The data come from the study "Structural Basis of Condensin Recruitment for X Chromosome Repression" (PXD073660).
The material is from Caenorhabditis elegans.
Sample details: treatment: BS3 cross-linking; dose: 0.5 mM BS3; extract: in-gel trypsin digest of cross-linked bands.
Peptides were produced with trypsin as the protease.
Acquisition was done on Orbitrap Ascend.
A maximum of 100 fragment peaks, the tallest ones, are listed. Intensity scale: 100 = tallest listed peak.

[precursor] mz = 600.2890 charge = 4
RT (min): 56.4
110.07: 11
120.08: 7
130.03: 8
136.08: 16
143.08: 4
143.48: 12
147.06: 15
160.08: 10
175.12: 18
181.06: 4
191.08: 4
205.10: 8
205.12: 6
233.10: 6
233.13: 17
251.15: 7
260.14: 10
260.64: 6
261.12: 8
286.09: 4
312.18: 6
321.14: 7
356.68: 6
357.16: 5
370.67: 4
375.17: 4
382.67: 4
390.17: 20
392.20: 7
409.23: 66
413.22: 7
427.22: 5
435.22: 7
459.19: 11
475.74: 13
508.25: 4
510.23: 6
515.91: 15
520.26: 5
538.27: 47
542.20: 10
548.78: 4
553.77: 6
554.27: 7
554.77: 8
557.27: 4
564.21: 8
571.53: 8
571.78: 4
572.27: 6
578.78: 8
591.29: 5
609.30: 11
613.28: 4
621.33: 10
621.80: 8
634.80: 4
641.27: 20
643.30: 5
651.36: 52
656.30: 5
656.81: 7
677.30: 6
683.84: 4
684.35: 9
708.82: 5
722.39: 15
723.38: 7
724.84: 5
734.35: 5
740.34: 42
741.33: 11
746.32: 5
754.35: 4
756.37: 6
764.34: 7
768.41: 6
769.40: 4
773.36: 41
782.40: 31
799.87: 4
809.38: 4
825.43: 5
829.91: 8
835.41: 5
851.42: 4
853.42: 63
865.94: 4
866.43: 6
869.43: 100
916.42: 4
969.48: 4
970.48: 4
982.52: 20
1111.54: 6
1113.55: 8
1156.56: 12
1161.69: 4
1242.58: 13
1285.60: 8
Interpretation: MTDGHVVLPYEC[Propionamide]ISMIEPHR
Reliability: 90%
Mods: propionamide on C12
Chemical formula: C104H164N28O31S3
Monoisotopic mass: 2397.1279 Da
Precursor mass error: -0.4 ppm
Bonds covered: 18 of 19
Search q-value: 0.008
Source protein: Chromosome condensation protein dpy-27 (dpy-27, P48996)
Species: Caenorhabditis elegans
Measured neutral mass: 2397.127 Da
Stretches of unproven order: G4-H5
Explained peaks: 110.07 (immonium H), 136.08 (immonium Y), 175.12 (y1+), 205.10 (a2+), 205.12 (y3++), 233.10 (b2+), 233.13 (int(PY-CO)), 260.64 (y4-H2O++), 261.12 (int(PY)), 312.18 (y2+), 321.14 (b6++), 357.16 (int(C[Propionamide]IS-H2O)), 370.67 (b7++), 375.17 (int(C[Propionamide]IS)), 390.17 (int(PYE)), 392.20 (y3-NH3+), 409.23 (y3+), 427.22 (b8++), 435.22 (y7++), 475.74 (b9++), 515.91 (y12+++), 520.26 (y4-H2O+), 538.27 (y4+), 542.20 (b5+), 557.27 (b10++), 564.21 (int(PYEC[Propionamide])), 578.78 (y9++), 613.28 (a6+), 621.80 (b11++), 641.27 (b6+), 643.30 (y10++), 651.36 (y5+), 677.30 (int(PYEC[Propionamide]I)), 684.35 (y17+++), 708.82 (b12++), 724.84 (y11++), 740.34 (b7+), 756.37 (y19+++), 773.36 (y12++), 782.40 (y6+), 799.87 (b14-H2O++), 825.43 (a8+), 829.91 (y13++), 835.41 (b8-H2O+), 851.42 (y7-H2O+), 853.42 (b8+), 869.43 (y7+), 982.52 (y8+), 1113.55 (b10+), 1156.56 (y9+), 1242.58 (b11+), 1285.60 (y10+)